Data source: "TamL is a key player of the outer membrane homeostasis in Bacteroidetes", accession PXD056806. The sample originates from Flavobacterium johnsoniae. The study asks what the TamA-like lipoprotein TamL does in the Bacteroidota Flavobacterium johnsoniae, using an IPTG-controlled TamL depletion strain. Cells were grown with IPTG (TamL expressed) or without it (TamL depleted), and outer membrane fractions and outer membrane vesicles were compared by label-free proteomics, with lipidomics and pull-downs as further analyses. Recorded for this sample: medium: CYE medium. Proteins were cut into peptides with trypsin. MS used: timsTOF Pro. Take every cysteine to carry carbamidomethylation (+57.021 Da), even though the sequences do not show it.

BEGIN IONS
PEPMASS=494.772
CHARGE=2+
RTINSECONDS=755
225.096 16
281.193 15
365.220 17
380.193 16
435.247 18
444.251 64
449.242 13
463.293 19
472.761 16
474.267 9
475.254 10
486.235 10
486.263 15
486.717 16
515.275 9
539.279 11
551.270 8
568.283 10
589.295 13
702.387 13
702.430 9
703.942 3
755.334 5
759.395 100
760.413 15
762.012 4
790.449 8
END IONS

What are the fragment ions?
y7 759.395
y8 2+ 444.251
y8-H2O 2+ 435.247
precursor-NH3 2+ 486.263
y5 589.295
y6 702.387
b5 515.275
y4 474.267

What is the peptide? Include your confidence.
TKGIDGEIR 99%

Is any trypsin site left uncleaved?
1 left uncut: after K2.

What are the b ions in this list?
b5.